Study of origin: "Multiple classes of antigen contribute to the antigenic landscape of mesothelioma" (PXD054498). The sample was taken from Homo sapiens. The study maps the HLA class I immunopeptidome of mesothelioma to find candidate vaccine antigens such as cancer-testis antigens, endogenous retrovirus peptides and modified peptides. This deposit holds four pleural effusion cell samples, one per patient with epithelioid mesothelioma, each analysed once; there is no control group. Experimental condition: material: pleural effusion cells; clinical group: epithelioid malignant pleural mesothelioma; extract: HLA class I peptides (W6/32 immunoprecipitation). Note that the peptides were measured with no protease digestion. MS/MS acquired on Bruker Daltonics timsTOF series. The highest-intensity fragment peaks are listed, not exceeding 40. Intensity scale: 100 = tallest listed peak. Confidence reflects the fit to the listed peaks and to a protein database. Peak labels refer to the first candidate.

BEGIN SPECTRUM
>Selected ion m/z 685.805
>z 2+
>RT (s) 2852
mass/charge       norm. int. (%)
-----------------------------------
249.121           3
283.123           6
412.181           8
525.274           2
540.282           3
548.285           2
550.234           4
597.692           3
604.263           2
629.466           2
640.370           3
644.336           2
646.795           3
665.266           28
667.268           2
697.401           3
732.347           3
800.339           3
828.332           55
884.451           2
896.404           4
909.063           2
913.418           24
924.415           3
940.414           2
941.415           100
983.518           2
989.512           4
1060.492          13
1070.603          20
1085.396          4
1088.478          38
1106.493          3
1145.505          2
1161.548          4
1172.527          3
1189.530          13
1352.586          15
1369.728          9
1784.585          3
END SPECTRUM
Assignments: {"y2": 283.12, "b4": 550.23, "b5": 665.27, "b6": 828.33, "b7": 941.42, "b8": 1088.48, "b9": 1189.53, "y3-H2O": 412.18, "y4-H2O": 525.27, "b9-NH3": 1172.53, "a6": 800.34, "a7": 913.42, "a8": 1060.49, "int. FT": 249.12}
First choice: RFMDDYIFTY
Chance of being right: 0.99
Other candidates: none
Chemical formula: C65H87N13O18S; Calculated monoisotopic mass: 1369.6013 Da; Explained intensity: 74%; Bonds covered: 6 of 9; Organism: Homo sapiens; Observed mass: 1369.595 Da; Order not fixed by the main ion series: R1-D4